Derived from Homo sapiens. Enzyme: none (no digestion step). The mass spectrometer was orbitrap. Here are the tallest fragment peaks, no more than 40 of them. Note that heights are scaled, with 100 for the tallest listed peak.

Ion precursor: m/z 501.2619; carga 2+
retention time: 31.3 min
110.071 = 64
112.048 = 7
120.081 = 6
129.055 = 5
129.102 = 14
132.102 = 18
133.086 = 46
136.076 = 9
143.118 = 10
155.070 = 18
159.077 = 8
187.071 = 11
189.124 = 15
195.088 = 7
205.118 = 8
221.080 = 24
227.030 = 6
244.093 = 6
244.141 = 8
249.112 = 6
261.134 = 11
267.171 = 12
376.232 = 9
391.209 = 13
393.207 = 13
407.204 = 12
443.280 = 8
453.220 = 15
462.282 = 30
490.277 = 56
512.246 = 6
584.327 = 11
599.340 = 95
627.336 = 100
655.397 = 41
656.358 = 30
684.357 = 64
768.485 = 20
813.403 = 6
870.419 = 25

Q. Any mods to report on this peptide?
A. No.

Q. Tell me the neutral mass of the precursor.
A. Neutral mass: 1000.509 Da; formula: (m/z − 1.00728) × 2.

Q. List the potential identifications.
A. SRFVHGEGL (confidence 0.99)

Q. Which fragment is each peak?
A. 627.34 b5 | 599.34 a5 | 110.07 imm H | 684.36 b6 | 490.28 b4 | 656.36 a6 | 462.28 a4 | 870.42 b8 | 132.10 y1 | 189.12 y2 | 391.21 b3 | 407.20 b7++ | 187.07 int(GE) | 244.14 b2 | 159.08 int(GE-CO) | 195.09 int(HG) | 813.40 b7 | 512.25 y5 | 244.09 int(GEG) | 120.08 imm F

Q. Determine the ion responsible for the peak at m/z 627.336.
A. m/z 627.336 = b5; the first 5 residues (SRFVH), charge 1+.

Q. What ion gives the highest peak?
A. That's b5 at m/z 627.336, in other words the first 5 residues (SRFVH), charge 1+.